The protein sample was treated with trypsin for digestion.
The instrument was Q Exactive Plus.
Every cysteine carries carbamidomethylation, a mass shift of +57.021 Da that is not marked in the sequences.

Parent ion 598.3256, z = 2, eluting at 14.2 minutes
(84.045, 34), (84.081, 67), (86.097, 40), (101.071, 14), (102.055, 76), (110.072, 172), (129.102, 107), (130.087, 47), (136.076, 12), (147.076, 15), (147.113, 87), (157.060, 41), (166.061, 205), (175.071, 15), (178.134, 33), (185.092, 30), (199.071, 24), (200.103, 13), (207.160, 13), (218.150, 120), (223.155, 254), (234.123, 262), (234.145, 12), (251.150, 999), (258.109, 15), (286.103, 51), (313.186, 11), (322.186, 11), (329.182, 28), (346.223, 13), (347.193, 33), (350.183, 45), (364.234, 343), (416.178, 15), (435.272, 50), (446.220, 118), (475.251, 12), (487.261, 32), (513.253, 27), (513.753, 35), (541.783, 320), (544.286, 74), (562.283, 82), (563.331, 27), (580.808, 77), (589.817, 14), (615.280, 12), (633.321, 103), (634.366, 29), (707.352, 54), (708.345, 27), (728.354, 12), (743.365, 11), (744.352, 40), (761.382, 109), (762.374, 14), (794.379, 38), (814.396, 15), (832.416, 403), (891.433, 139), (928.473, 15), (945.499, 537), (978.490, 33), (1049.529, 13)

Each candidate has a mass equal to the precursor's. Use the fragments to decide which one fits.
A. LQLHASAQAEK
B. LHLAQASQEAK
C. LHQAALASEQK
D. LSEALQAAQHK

B. The b and y ions that match come to 7 for A, 16 for B, 7 for C and 3 for D.

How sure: near certain, 99%
Explained peaks:
b2: 251.150
y9: 945.499
y8: 832.416
b3: 364.234
y10 2+: 541.783
a2: 223.155
imm H: 110.072
y2: 218.150
y7: 761.382
y1-H2O: 129.102
y6: 633.321
y1: 147.113
y5: 562.283
imm E: 102.055
imm K-NH3: 84.081
b4: 435.272
y1-NH3: 130.087
y7-NH3: 744.352
imm L/I: 86.097
imm E-H2O: 84.045
y3: 347.193
b6: 634.366
y3-H2O: 329.182
b5: 563.331
y9-NH3: 928.473
int ASQE: 416.178
int QE: 258.109
imm Q: 101.071
precursor-NH3 2+: 589.817
int AQ: 200.103
b10: 1049.529
b3-H2O: 346.223
y4: 475.251
y7-H2O: 743.365
int LAQ: 313.186
int HLA: 322.186